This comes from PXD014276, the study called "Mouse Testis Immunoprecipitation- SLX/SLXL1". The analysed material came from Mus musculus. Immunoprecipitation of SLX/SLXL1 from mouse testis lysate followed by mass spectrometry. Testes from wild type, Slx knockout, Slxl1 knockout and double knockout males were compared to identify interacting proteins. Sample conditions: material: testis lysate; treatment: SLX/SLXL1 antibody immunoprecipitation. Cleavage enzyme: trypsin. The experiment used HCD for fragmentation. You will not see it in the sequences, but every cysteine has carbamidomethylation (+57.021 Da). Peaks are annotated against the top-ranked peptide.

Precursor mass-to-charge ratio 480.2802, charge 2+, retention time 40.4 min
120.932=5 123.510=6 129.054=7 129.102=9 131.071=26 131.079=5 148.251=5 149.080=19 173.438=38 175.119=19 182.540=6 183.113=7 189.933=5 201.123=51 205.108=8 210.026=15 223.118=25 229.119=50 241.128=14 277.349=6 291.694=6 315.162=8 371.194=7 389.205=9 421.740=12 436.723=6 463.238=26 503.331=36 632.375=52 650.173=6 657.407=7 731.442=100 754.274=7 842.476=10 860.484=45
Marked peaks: 175.119 y1 +R, 503.331 y4 +SLK, 632.375 y5 +E, 731.442 y6 +V, 860.484 y7 +E, 229.119 b2 +VE, 842.476 y7-18, 421.740 y7-18(2+), 201.123 a2
Peptide: VEVESLKR
Match confidence: 85%
Next best: VEVESIKR (prob. 15%)
Mass alone cannot separate the I and L versions.
Theoretical neutral mass: 958.5447 Da
Mass error: +1.1 ppm
Intensity explained: 57%
Observed mass: 958.546 Da
Residues whose order the peaks leave open: S5-K7